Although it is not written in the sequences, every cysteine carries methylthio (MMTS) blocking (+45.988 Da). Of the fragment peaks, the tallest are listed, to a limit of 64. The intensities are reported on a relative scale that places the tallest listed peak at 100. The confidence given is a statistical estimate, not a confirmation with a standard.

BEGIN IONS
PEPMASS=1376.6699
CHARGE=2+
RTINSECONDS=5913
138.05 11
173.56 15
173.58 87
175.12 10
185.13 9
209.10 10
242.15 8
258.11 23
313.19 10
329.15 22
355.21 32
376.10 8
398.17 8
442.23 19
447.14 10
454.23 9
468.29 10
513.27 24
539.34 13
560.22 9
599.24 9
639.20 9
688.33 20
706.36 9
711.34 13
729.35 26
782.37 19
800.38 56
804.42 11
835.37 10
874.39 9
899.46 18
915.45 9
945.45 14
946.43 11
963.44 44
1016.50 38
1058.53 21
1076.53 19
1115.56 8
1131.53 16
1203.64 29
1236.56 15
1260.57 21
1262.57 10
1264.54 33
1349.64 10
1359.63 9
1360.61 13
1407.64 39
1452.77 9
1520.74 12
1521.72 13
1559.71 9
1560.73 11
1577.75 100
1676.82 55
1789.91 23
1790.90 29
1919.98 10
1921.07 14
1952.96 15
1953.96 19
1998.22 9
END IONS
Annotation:
y14 1577.75
b8 800.38
y15 1676.82
b9 963.44
y12 1407.64
y9 1016.50
y3 355.21
y16 M+1 1790.90
b7 729.35
b5 513.27
y16 1789.91
int. QE 258.11
int. QEA 329.15
b10-H2O 1058.53
y11 1260.57
y6 688.33
b8-H2O 782.37
b10 1076.53
y17 M+1 1953.96
b4 442.23
y10 1131.53
y17 1952.96
b9-H2O 945.45
y5 539.34
b7-H2O 711.34
y13 1520.74
b9-NH3 946.43
y14-NH3 1560.73
y4 468.29
b3 313.19
int. HA 209.10
b2 185.13
y8 915.45
int. LQ 242.15
Possible peptides: {"ALQEASEAYLVGLFEDTNLCAIHAK": 0.99}
Calculated mass: 2751.3248 Da; Cleavages seen: 19 of 24; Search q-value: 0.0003; Precursor neutral mass: 2751.325 Da; Specificity: one end was not made by the enzyme; Order taken from the database: A1-L2, S6-E7, N18-L19, H23-K25

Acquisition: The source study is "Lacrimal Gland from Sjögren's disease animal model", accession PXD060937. The sample was obtained from Mus musculus. Conditions of this sample: material: lacrimal gland; strain: NOR/LtJ (NOD-derived); health: Sjögren's disease model (dry eye); time: 38 weeks of age; extract: urea lysate, S-Trap tryptic digest. Peptides were produced with trypsin as the protease. Fragment spectra were generated by HCD and measured on Orbitrap Fusion ETD.